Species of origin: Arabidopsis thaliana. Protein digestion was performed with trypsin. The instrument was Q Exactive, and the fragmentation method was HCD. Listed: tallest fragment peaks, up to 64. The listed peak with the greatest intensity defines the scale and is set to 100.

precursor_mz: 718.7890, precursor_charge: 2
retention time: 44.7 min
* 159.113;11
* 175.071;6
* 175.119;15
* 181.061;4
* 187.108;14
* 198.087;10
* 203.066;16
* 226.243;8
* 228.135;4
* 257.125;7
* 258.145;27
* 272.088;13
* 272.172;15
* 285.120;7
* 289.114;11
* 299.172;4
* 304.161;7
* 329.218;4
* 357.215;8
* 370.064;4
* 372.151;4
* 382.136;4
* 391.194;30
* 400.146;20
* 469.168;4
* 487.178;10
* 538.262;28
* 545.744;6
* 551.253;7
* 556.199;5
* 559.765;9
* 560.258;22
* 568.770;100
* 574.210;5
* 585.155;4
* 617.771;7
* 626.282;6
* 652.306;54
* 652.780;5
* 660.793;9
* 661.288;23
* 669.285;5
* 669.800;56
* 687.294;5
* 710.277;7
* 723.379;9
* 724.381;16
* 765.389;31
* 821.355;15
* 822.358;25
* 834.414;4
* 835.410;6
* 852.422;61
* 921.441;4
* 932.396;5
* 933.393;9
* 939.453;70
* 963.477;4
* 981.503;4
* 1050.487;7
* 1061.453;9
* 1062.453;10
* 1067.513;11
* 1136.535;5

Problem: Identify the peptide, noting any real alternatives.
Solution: SDS[+79.9663]QSSLNFSER
Estimated probability: 99%

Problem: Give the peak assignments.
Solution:
* 568.770 = y10-H3PO4(2+)
* 939.453 = y8
* 852.422 = y7
* 669.800 = p-H3PO4(2+)
* 652.306 = y5
* 765.389 = y6
* 391.194 = y3
* 538.262 = y4
* 400.146 = b4-H3PO4
* 203.066 = b2
* 175.119 = y1
* 272.088 = b3-H3PO4
* 1067.513 = y9
* 487.178 = b5-H3PO4
* 1050.487 = y9-NH3
* 304.161 = y2
* 710.277 = p-NH3(2+)
* 175.071 = a2
* 626.282 = y11-H3PO4(2+)
* 687.294 = b7-H3PO4
* 574.210 = b6-H3PO4
* 1136.535 = y10-H3PO4
* 834.414 = y7-H2O
* 585.155 = b5
* 370.064 = b3
* 228.135 = int(LN)
* 921.441 = y8-H2O

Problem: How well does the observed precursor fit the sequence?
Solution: +1.2 ppm, based on a calculated m/z of 718.7881.

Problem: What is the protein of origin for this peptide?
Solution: Plant intracellular Ras-group-related LRR protein 4 (PIRL4, Q9SVW8), residues 142 to 153; number of other genes with the same peptide: 1.